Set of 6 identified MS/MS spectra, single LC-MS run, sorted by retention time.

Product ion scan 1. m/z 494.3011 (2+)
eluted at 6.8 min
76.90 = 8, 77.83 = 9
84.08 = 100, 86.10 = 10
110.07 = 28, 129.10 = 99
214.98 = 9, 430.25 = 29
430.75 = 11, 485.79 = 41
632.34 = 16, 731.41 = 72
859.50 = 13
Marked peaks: 632.34 [y5] | 731.41 [y6 +V] | 859.50 [y7 +K] | 430.25 [y7^2+] | 485.79 [p-NH3^2+] | 84.08 [imm(K-NH3)] | 86.10 [imm(L/I)]
Likeliest peptide: KKVENITR 0.90

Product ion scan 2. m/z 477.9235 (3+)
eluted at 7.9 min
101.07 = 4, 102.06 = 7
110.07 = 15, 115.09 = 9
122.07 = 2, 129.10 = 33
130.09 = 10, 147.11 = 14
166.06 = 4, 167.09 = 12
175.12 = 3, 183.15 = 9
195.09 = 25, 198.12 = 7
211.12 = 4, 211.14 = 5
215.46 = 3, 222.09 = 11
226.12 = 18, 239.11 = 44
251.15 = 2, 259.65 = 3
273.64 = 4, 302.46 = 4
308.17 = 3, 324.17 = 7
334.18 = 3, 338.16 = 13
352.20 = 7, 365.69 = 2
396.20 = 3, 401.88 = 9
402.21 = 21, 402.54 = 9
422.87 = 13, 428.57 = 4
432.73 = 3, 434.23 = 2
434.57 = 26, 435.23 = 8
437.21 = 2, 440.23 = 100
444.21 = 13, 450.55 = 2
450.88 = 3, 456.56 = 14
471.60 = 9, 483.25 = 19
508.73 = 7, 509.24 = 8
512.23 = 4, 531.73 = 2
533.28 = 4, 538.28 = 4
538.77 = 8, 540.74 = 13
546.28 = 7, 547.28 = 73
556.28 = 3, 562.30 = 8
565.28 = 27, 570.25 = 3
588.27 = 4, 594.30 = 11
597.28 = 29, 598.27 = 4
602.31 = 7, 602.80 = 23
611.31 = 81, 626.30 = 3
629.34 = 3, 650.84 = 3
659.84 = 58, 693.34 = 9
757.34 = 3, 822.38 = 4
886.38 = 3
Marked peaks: 175.12 [y1 +R] | 432.73 [y7^2+] | 483.25 [y8^2+ +T] | 547.28 [y9^2+ +Q] | 611.31 [y10^2+ +Q] | 659.84 [y11^2+ +P] | 440.23 [y11^3+] | 211.14 [b2 +LP] | 538.28 [y9-H2O^2+] | 538.77 [y9-NH3^2+] | 602.31 [y10-H2O^2+] | 602.80 [y10-NH3^2+] | 650.84 [y11-H2O^2+] | 183.15 [a2] | 101.07 [imm(Q)] | 110.07 [imm(H)]
Likeliest peptide: LPQQTNRPHQGR 0.99
Probably mixed in: THLGHEMM(ox)GM(ox)KK [z=3] - 147.11 [y1] | 239.11 [b2] | 352.20 [b3] | 546.28 [b5] | 626.30 [y5] | 757.34 [y6] | 886.38 [y7]

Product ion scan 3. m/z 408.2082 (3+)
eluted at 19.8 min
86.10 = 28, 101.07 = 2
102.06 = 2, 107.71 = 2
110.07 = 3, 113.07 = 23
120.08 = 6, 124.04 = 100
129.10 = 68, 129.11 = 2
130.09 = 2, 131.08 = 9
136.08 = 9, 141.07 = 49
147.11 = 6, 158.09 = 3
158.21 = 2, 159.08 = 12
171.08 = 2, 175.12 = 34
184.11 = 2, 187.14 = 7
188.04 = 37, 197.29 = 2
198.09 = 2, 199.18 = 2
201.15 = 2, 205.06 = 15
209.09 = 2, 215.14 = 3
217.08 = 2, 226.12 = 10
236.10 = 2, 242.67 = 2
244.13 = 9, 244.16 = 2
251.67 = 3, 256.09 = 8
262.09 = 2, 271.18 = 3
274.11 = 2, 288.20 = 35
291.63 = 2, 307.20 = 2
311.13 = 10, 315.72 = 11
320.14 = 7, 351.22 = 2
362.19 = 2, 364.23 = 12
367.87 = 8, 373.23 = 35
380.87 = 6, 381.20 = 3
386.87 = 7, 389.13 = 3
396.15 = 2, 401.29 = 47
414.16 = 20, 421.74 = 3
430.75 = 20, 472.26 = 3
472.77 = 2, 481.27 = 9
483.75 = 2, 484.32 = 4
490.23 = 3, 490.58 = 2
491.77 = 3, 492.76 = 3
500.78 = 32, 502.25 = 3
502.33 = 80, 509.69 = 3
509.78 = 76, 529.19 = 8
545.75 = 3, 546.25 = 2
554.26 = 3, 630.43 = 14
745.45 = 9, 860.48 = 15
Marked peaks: 175.12 [y1 +R] | 288.20 [y2 +I] | 401.29 [y3 +L] | 201.15 [y3^2+] | 502.33 [y4 +T] | 251.67 [y4^2+] | 630.43 [y5 +K] | 315.72 [y5^2+] | 745.45 [y6 +D] | 373.23 [y6^2+] | 860.48 [y7 +D] | 430.75 [y7^2+] | 481.27 [y8^2+ +T] | 509.78 [y9^2+ +G] | 205.06 [b2 +GM(ox)] | 262.09 [b3 +G] | 158.09 [y1-NH3] | 271.18 [y2-NH3] | 484.32 [y4-H2O] | 242.67 [y4-H2O^2+] | 307.20 [y5-NH3^2+] | 364.23 [y6-H2O^2+] | 421.74 [y7-H2O^2+] | 472.26 [y8-H2O^2+] | 500.78 [y9-H2O^2+] | 141.07 [b2-CH4SO] | 198.09 [b3-CH4SO] | 414.16 [b5-CH4SO] | 529.19 [b6-CH4SO] | 386.87 [p-CH4SO^3+] | 131.08 [GT-CO internal] | 159.08 [GT internal] | 187.14 [TL-CO internal] | 215.14 [TL internal] | 217.08 [TD internal] | 244.13 [DK internal] | 256.09 [GTD-H2O internal] | 274.11 [GTD internal] | 389.13 [GTDD internal] | 86.10 [imm(L/I)] | 129.11 [imm(R)]
Likeliest peptide: GM(ox)GTDDKTLIR 0.99

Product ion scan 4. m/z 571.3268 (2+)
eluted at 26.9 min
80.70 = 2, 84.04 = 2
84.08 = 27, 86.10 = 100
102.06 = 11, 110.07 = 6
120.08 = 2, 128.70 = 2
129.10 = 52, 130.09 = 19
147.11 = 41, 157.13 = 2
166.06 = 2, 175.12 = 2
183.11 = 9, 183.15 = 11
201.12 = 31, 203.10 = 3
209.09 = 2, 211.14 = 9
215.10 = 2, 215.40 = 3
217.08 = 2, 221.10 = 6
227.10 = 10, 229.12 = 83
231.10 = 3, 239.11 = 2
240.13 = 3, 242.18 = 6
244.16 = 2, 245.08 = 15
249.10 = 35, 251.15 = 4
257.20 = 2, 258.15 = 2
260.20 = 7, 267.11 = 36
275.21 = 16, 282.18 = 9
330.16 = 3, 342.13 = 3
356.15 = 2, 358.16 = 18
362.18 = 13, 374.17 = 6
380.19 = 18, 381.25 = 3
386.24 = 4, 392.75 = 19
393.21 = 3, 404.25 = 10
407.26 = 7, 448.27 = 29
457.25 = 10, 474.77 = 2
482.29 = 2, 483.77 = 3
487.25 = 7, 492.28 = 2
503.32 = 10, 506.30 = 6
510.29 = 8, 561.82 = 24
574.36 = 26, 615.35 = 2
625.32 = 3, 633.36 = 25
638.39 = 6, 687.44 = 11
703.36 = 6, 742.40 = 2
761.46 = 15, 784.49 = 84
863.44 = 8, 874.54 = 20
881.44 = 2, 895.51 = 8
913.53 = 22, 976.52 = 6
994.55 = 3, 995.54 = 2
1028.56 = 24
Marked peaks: 147.11 [y1 +K] | 275.21 [y2 +K] | 404.25 [y3 +E] | 503.32 [y4 +V] | 574.36 [y5 +A] | 687.44 [y6 +I] | 784.49 [y7 +P] | 392.75 [y7^2+] | 913.53 [y8 +E] | 1028.56 [y9 +D] | 229.12 [b2 +ID] | 358.16 [b3 +E] | 995.54 [b9] | 129.10 [y1-H2O] | 130.09 [y1-NH3] | 257.20 [y2-H2O] | 386.24 [y3-H2O] | 448.27 [y8-H2O^2+] | 201.12 [a2] | 330.16 [a3] | 183.15 [PI-CO internal] | 209.09 [EP-H2O internal] | 211.14 [PI internal] | 217.08 [DE-CO internal] | 227.10 [EP internal] | 240.13 [EK-H2O internal] | 245.08 [DE internal] | 258.15 [EK internal] | 282.18 [PIA internal] | 342.13 [DEP internal] | 381.25 [PIAV internal] | 510.29 [PIAVE internal] | 638.39 [PIAVEK internal] | 84.04 [imm(E-H2O)] | 84.08 [imm(K-NH3)] | 86.10 [imm(L/I)] | 102.06 [imm(E)]
Likeliest peptide: IDEPIAVEKK 0.99

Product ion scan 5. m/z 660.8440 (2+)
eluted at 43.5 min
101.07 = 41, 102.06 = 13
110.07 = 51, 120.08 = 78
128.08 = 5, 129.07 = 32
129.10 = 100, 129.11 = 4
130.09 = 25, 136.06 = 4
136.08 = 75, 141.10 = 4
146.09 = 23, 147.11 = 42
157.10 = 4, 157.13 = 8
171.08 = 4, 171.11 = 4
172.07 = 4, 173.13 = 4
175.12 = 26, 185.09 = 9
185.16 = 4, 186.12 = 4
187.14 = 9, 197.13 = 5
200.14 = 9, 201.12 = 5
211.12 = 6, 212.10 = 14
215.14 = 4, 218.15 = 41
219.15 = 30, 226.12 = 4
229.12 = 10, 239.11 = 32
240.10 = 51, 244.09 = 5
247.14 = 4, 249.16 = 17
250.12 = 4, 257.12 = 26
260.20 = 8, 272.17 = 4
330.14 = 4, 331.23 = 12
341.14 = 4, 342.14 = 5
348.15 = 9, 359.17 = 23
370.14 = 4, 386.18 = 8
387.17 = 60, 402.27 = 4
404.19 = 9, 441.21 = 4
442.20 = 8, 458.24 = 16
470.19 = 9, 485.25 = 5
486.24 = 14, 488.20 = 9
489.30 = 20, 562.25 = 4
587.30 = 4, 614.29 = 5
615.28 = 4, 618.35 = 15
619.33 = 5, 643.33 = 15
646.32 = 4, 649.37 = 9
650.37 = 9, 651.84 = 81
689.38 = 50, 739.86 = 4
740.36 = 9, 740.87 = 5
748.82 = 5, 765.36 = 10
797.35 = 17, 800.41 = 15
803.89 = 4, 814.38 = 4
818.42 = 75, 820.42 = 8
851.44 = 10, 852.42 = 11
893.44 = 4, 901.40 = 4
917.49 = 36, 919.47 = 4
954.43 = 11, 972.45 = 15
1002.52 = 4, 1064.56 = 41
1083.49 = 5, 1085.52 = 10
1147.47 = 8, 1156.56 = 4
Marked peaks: 147.11 [y1 +K] | 218.15 [y2 +A] | 331.23 [y3 +I] | 402.27 [y4 +A] | 489.30 [y5 +S] | 618.35 [y6 +E] | 689.38 [y7 +A] | 818.42 [y8 +E] | 917.49 [y9 +V] | 1064.56 [y10 +F] | 257.12 [b2 +QQ] | 404.19 [b3 +F] | 129.10 [y1-H2O] | 130.09 [y1-NH3] | 200.14 [y2-H2O] | 201.12 [y2-NH3] | 800.41 [y8-H2O] | 239.11 [b2-H2O] | 240.10 [b2-NH3] | 386.18 [b3-H2O] | 387.17 [b3-NH3] | 485.25 [b4-H2O] | 615.28 [b5-NH3] | 901.40 [b8-H2O] | 972.45 [b9-H2O] | 1085.52 [b10-H2O] | 1156.56 [b11-H2O] | 101.07 [a1] | 651.84 [p-H2O^2+] | 219.15 [FV-CO internal] | 229.12 [VE internal] | 247.14 [FV internal] | 102.06 [imm(E)] | 120.08 [imm(F)]
Likeliest peptide: QQFVEAESAIAK 0.99

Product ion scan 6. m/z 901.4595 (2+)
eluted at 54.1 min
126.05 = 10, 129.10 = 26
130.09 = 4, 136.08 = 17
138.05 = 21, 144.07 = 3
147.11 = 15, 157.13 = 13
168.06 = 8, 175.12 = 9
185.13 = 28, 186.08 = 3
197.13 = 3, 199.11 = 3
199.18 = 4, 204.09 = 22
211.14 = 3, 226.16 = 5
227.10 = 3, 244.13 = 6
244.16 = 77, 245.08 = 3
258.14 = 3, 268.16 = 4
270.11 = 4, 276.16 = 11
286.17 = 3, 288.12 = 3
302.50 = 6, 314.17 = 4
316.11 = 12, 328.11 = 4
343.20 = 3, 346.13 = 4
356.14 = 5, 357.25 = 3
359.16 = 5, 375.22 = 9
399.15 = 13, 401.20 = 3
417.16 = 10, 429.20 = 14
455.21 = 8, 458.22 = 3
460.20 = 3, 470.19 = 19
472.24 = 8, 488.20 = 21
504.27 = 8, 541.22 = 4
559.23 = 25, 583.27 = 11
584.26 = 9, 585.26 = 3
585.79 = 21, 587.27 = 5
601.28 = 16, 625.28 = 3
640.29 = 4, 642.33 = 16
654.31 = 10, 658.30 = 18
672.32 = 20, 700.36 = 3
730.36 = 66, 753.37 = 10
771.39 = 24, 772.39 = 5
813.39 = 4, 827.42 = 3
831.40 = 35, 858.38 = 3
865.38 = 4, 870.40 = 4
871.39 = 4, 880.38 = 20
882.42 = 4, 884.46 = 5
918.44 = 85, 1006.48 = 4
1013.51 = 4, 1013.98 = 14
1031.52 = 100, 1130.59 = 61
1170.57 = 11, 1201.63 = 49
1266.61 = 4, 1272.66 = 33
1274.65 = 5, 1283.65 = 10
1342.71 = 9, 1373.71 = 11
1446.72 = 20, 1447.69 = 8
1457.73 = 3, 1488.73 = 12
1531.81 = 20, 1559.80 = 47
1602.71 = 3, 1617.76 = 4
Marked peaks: 147.11 [y1 +K] | 375.22 [y3 +VE] | 504.27 [y4 +E] | 730.36 [y6 +PE] | 831.40 [y7 +T] | 918.44 [y8 +S] | 1031.52 [y9 +I] | 1130.59 [y10 +V] | 1201.63 [y11 +A] | 1272.66 [y12 +A] | 1373.71 [y13 +T] | 1488.73 [y14 +D] | 1617.76 [y15 +E] | 185.13 [b2 +IA] | 314.17 [b3 +E] | 429.20 [b4 +D] | 601.28 [b6 +TA] | 672.32 [b7 +A] | 771.39 [b8 +V] | 884.46 [b9 +I] | 129.10 [y1-H2O] | 130.09 [y1-NH3] | 258.14 [y2-H2O] | 813.39 [y7-H2O] | 1013.51 [y9-H2O] | 583.27 [b6-H2O] | 654.31 [b7-H2O] | 753.37 [b8-H2O] | 157.13 [a2] | 286.17 [a3] | 401.20 [a4] | 199.11 [TP internal] | 227.10 [PE internal] | 245.08 [ED internal] | 270.11 [DTA-H2O internal] | 288.12 [DTA internal] | 316.11 [AED internal] | 328.11 [EDT-H2O internal] | 343.20 [TAAV internal] | 346.13 [EDT internal] | 356.14 [PEE internal] | 359.16 [DTAA internal] | 417.16 [AEDT internal] | 455.21 [PEEV internal]
Likeliest peptide: IAEDTAAVISTPEEVEK 0.99
Probably mixed in: LAEAGSEREVQLYIPK [z=2] - 244.16 [y2] | 658.30 [b7] | 1170.57 [b11] | 1446.72 [b13] | 1559.80 [b14]

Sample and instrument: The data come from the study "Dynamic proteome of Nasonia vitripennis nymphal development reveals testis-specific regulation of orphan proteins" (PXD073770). Species sampled: Nasonia vitripennis. The peptides come from proteins digested with trypsin. These spectra were measured on Q Exactive HF.